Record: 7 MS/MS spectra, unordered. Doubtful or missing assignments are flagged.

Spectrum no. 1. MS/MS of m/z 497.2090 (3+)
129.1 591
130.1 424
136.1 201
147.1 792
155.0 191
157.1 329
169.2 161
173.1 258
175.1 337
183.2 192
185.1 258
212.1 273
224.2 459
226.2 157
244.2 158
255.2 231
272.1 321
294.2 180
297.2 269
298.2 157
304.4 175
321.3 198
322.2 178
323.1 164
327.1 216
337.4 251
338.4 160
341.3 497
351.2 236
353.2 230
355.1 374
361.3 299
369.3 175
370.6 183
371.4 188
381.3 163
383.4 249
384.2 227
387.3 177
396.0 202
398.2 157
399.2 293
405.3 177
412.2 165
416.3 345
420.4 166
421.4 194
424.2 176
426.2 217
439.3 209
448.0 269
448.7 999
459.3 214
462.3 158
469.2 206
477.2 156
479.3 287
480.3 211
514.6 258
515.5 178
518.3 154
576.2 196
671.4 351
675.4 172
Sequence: LRS[Phospho]T[Phospho]S[Phospho]QKIGMK selected as M+1 - tentative
Assignments: y1-H2O (129.1) | y1 (147.1) | y5 (576.2)

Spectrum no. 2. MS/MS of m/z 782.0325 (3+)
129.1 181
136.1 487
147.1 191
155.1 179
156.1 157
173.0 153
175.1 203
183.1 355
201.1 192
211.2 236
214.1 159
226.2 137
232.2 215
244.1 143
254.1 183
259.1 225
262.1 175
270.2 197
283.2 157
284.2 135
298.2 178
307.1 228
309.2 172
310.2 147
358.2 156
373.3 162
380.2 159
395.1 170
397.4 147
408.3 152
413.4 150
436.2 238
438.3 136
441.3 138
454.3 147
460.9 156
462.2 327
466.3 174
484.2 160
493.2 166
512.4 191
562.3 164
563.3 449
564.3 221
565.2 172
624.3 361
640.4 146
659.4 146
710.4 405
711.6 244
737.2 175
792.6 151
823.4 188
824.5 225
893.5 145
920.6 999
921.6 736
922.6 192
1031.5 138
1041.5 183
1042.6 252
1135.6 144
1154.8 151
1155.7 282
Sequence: unidentified

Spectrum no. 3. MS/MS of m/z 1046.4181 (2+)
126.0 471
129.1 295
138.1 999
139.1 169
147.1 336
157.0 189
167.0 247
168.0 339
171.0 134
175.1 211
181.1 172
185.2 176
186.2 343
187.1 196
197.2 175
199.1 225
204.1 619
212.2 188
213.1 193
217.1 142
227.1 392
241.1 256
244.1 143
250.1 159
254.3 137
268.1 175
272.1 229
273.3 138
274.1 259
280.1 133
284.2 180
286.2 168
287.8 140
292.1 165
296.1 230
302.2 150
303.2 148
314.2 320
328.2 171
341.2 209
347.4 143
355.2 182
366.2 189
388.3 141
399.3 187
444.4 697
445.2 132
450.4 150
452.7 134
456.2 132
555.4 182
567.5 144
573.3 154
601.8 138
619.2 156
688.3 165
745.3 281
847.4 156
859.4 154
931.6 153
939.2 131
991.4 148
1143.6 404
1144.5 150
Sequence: ESSSPESFGT[Phospho]EEGDEPSLK - tentative; or ESSS[Phospho]PESFGTEEGDEPSLK - doubtful; or ESS[Phospho]SPESFGTEEGDEPSLK - doubtful; or ESSSPES[Phospho]FGTEEGDEPSLK - doubtful
These differ only in where the modification sits.
Taxon: Mus musculus
Assignments for the leading candidate: y1-H2O (129.1) | y1 (147.1) | b2-H2O (199.1) | b2 (217.1) | b3-H2O (286.2) | y3 (347.4) | y4 (444.4) | y4 iso1 (445.2) | y5-H2O (555.4) | y5 (573.3) | y6 (688.3) | y7 (745.3) | b10-H3PO4 (991.4) | y11-H3PO4 (1143.6) | y11-H3PO4 iso1 (1144.5)

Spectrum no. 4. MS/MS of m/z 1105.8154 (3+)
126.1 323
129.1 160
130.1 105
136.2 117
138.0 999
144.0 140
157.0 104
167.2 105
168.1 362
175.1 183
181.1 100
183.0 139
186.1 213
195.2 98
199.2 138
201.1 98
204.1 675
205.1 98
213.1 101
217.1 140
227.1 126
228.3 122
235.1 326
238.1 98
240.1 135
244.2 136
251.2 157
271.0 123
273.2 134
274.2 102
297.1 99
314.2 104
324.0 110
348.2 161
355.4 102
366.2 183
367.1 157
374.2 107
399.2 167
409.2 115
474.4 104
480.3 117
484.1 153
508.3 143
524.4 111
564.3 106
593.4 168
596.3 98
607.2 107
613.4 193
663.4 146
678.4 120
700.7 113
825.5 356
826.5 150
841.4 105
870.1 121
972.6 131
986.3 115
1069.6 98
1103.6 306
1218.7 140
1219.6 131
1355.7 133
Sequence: no confident match

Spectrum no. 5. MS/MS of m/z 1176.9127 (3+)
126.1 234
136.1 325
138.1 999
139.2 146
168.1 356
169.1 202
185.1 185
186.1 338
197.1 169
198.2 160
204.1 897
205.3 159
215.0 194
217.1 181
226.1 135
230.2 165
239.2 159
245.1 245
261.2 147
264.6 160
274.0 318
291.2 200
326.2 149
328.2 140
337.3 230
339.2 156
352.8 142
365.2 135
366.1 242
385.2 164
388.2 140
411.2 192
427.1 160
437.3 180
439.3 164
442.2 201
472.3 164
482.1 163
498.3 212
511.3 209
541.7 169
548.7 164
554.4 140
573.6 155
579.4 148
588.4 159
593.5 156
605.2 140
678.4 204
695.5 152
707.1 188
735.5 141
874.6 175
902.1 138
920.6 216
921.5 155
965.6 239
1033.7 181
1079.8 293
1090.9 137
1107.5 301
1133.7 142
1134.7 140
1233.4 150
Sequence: no peptide assigned

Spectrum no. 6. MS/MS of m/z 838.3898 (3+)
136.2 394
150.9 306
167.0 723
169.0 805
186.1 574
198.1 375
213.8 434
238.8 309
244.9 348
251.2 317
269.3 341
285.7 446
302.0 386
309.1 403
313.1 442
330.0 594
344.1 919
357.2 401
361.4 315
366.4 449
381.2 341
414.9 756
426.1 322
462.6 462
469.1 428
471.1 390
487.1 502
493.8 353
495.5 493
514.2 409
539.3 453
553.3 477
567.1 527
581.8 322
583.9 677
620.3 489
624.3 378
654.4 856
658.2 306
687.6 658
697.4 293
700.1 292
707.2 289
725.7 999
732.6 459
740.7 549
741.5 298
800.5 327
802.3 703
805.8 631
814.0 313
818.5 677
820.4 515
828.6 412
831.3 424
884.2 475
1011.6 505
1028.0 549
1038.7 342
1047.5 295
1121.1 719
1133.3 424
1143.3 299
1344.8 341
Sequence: no reliable match

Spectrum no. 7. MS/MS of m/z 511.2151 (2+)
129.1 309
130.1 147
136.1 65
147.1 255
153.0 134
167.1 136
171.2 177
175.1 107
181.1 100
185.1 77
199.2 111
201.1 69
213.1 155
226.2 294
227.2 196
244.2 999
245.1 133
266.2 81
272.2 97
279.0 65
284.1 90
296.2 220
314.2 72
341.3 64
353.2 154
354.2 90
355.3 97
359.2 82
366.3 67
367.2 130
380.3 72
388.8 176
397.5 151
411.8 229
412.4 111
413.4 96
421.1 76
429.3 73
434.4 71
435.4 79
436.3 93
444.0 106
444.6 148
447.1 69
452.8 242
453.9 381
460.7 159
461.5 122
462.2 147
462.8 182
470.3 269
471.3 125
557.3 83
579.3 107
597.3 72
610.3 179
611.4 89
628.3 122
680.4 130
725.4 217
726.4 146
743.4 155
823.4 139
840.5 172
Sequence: T[Phospho]PDASPEPK - fairly confident; or TPDAS[Phospho]PEPK - doubtful
These differ only in where the modification sits.
Theoretical neutral mass: 1020.4165 Da
Taxon: Mus musculus
Assignments for the leading candidate: y1-H2O (129.1) | y1 (147.1) | b2-H3PO4 (181.1) | y2-H2O (226.2) | y2 (244.2) | b2 (279.0) | b3-H3PO4 (296.2) | y3-H2O (355.3) | b4-H3PO4 (367.2) | b4-H2O (447.1) | y4 (470.3) | y5 (557.3) | y6 (628.3) | b7-H3PO4 (680.4) | y7-H2O (725.4) | y7 (743.4) | y8 (840.5)

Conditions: The biological material was derived from Mus musculus. Spectra were acquired on Orbitrap Fusion Lumos. MS2 resolution: low (0.5 m/z tolerance).